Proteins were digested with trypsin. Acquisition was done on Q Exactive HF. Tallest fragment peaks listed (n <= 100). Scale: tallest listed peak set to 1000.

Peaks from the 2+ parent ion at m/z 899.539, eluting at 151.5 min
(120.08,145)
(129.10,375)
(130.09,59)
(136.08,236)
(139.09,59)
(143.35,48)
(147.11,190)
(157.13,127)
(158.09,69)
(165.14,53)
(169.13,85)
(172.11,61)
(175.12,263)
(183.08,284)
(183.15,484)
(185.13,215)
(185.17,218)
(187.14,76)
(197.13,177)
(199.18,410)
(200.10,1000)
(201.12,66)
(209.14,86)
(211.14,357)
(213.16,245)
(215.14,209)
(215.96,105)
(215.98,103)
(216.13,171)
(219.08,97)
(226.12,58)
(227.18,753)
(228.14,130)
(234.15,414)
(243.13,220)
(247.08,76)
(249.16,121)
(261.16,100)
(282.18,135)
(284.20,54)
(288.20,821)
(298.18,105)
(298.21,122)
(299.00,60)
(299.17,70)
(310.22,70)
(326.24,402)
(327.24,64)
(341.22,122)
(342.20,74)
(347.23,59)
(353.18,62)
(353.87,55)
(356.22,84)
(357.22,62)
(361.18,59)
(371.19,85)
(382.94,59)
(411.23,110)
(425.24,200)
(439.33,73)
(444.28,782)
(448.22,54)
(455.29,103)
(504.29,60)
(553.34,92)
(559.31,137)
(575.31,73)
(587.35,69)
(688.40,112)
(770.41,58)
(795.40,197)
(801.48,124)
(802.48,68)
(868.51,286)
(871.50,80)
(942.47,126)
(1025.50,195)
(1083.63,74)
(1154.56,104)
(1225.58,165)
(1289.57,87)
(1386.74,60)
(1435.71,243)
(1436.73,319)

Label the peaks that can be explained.
120.08  imm. F
129.10  y1-H2O
130.09  y1-NH3
147.11  y1
199.18  a2
216.13  y2-H2O
227.18  b2
234.15  y2
298.18  internal-PLS
310.22  internal-PVL
326.24  b3
342.20  internal-VLE
347.23  y3
425.24  internal-PVLD
439.33  b4
444.28  y4
455.29  internal-LVLE
559.31  y5
802.48  b7
868.51  y8
1083.63  y10

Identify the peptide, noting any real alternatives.
LLVLEFSKPVLDPLSK
Confidence: 99%
Alternative assignments: n/a

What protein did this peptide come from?
Ubiquinone/menaquinone biosynthesis C-methyltransferase UbiE (ubiE, B4EWC9, Proteus mirabilis), residues 166 to 181.

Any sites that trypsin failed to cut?
No missed sites.

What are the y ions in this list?
y1, y2, y3, y4, y5, y8 and y10.